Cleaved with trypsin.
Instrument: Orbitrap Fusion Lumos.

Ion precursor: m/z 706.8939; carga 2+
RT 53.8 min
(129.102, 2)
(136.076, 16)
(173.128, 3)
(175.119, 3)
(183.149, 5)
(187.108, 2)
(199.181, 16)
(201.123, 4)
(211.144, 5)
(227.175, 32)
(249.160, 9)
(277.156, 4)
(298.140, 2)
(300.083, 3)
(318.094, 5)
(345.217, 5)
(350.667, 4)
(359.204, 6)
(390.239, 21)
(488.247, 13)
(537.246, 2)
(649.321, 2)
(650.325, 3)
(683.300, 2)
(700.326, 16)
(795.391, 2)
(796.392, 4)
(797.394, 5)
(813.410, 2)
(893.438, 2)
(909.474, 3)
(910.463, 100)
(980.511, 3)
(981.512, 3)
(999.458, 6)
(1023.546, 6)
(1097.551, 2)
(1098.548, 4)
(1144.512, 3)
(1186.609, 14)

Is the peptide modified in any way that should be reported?
No modifications to list.

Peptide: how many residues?
A total of 12 residues.

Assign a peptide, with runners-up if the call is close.
LIYIPLPDEPSR, very strong

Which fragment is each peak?
136.076 is imm(Y), 175.119 is y1, 183.149 is internal IP-CO, 199.181 is a2, 211.144 is internal IP, 227.175 is b2, 249.160 is internal IY-CO, 277.156 is internal IY, 350.667 is y6²⁺, 359.204 is y3, 390.239 is b3, 488.247 is y4, 649.321 is internal PLPDEP, 683.300 is y6-NH3, 700.326 is y6, 796.392 is y7-NH3, 813.410 is y7, 893.438 is y8-NH3, 910.463 is y8, 1023.546 is y9, 1186.609 is y10

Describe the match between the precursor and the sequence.
+1.5 ppm, based on a calculated m/z of 706.8928.

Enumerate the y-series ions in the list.
y1, y3, y4, y6, y7, y8, y9 and y10.

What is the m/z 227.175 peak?
That's b2 at m/z 227.175, in other words the first 2 residues (LI), charge 1+.